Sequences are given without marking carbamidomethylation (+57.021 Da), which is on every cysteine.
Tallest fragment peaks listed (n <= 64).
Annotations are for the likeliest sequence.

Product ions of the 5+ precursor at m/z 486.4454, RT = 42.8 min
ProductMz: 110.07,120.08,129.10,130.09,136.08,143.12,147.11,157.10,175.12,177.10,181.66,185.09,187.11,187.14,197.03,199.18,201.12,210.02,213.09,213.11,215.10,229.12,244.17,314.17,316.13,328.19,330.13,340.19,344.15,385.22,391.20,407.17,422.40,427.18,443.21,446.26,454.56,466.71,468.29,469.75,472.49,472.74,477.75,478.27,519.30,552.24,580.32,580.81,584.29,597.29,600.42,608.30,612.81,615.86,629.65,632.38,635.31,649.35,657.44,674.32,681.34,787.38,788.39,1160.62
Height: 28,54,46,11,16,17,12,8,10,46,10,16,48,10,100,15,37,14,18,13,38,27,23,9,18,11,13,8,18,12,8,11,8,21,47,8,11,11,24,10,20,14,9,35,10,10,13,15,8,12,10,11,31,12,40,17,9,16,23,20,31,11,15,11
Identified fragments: 147.11 is y1 +K, 244.17 is y2 +P, 391.20 is y3 +M[Oxidation], 632.38 is y5 +LK, 385.22 is y6^2 +H, 478.27 is y7^2 +W, 612.81 is y10^2 +GPD, 681.34 is y11^2 +H, 454.56 is y11^3, 788.39 is y13^2 +DV, 597.29 is y15^3 +DV, 629.65 is y16^3 +P, 215.10 is b2 +VD, 328.19 is b3 +I, 443.21 is b4 +D, 129.10 is y1-H2O, 130.09 is y1-NH3, 469.75 is y7-NH3^2, 1160.62 is y10-CH4SO, 580.81 is y10-CH4SO^2, 649.35 is y11-CH4SO^2, 187.11 is a2, 314.17 is VDV internal, 330.13 is DVD internal, 344.15 is DID internal, 407.17 is HGPD internal, 427.18 is DVPD internal, 110.07 is Imm-H
Sequence: VDIDVPDVDVHGPDWHLKM[Oxidation]PK
Certainty: 0.99
Competing matches: none
Elemental formula: C109H166N28O33S
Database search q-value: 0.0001
Protein: AHNAK nucleoprotein (Ahnak, E9Q616)
Organism: Mus musculus
Measured neutral mass: 2427.191 Da

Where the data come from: This sample is of Mus musculus origin. Cleavage enzyme: trypsin. Spectra were recorded on Orbitrap Eclipse using HCD fragmentation.